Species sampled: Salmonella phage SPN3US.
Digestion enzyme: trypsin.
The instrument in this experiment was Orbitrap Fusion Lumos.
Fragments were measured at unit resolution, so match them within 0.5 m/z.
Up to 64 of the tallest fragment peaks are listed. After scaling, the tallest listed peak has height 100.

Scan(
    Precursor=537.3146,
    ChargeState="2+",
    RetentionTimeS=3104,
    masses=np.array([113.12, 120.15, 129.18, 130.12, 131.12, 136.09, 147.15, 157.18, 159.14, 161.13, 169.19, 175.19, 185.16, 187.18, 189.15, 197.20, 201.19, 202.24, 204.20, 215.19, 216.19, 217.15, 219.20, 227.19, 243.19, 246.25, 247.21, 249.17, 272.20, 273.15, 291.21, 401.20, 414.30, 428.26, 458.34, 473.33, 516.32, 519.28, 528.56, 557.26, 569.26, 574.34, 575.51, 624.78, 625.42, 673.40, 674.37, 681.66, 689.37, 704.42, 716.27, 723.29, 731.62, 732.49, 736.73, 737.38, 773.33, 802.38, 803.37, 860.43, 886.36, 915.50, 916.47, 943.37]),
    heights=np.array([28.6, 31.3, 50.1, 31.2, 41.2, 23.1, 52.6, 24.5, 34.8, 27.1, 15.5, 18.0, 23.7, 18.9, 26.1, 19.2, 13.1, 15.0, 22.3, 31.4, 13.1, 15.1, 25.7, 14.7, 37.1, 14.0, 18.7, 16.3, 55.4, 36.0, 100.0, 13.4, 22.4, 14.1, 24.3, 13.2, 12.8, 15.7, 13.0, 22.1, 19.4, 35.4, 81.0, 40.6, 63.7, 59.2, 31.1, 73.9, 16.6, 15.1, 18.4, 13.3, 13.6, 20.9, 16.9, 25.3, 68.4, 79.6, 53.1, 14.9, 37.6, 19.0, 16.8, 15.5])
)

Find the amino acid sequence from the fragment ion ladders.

The 2+ precursor ion, m/z 537.3146, has neutral mass 1072.615 Da.

Take water plus a proton (19.018) as the start and read the y series from the C-terminus:
y1 147.15: +128.13 = K/Q
y2 246.25: +99.10 = V
y4 473.33: +227.08 = a gap (could be A + R, or K/Q + V, or L/I + N, in either order)
y5 574.34: +101.01 = T
y6 673.40: +99.06 = V
y7 802.38: +128.98 = E
y8 915.50: +113.12 = L/I
From the last y ion to the whole peptide (MH+): 158.12 = a gap (could be A + S, or G + T, in either order)

b ions: N-terminus first, starting mass one proton (1.007):
b2 159.14: +158.13 = a gap (could be A + S, or G + T, in either order)
b3 272.20: +113.06 = L/I
b4 401.20: +129.00 = E

So far the sequence reads [158.13]LEVT[227.08]V(K/Q), with masses in place of the unread parts. L = Leu or Ile.

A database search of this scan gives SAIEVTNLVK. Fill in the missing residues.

SA weighs 158.069, for the gap of 158.13.
NL weighs 227.127, for the gap of 227.08.
Calculated mass 1072.613 Da; observed 1072.615 Da.

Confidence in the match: firm
Fragment assignments: {"129.18": "y1-H2O", "131.12": "a2", "147.15": "y1", "159.14": "b2", "246.25": "y2", "272.20": "b3", "401.20": "b4", "458.34": "y8(2+)", "473.33": "y4", "528.56": "parent-H2O(2+)", "574.34": "y5", "673.40": "y6", "674.37": "y6 isotope", "802.38": "y7", "803.37": "y7 isotope", "915.50": "y8"}